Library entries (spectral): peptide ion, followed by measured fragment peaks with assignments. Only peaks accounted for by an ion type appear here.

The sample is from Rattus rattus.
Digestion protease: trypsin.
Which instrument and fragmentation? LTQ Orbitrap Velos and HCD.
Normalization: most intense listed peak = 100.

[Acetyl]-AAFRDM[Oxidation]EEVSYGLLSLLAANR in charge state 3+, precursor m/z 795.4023
136.0757 55 imm(Y)
175.1190 15 y1
201.1237 8 internal LS
223.1077 8 internal SY-CO
251.1025 8 internal SY
272.1356 8 y2-NH3
289.1618 12 y2
308.1240 20 internal SYG
360.1990 32 y3
414.2092 6 y4-NH3
431.2360 64 y4
488.2599 6 b4
504.7078 15 b8++
544.3199 68 y5
554.2424 9 b9++
588.7529 17 b10-H2O++
597.7581 14 b10++
657.4047 36 y6
670.2845 9 b11-H2O++
670.7848 10 b11-H2O++ M+1
707.8010 26 b12++
744.4367 100 y7
750.3261 6 b6
857.5207 51 y8
879.3663 16 b7
944.4066 6 b8-CH4SO
970.6049 10 y9
1008.4083 41 b8
1027.6265 28 y10
1107.4785 34 b9
1176.5002 25 b10-H2O
1194.5092 15 b10
1195.5095 15 b10 M+1
1414.5953 13 b12
1415.5986 14 b12 M+1
Est. probability: 99%

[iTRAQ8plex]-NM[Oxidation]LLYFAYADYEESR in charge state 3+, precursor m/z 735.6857
136.0757 100 imm(Y)
158.0925 8 y1-NH3
175.1191 14 y1
207.1129 12 internal AY-CO
235.1077 7 internal AY
244.1407 5 y2-H2O
245.1246 6 y2-NH3
251.1027 9 internal DY-CO
262.1511 21 y2
279.0982 4 internal DY
283.1445 11 internal YF-CO
293.1131 6 internal YE
305.2107 5 cleaved tag
311.1391 5 internal YF
350.1347 9 internal YAD
391.1937 10 y3
419.2526 42 b1
502.2889 18 b2-CH4SO
520.2357 4 y4
566.2874 46 b2
615.3730 12 b3-CH4SO
651.3784 8 a3
679.3726 35 b3
683.2991 25 y5
728.4584 14 b4-CH4SO
792.4561 27 b4
798.3273 9 y6
869.3625 10 y7
891.5225 6 b5-CH4SO
955.5187 10 b5
1032.4285 7 y8
Est. probability: 99%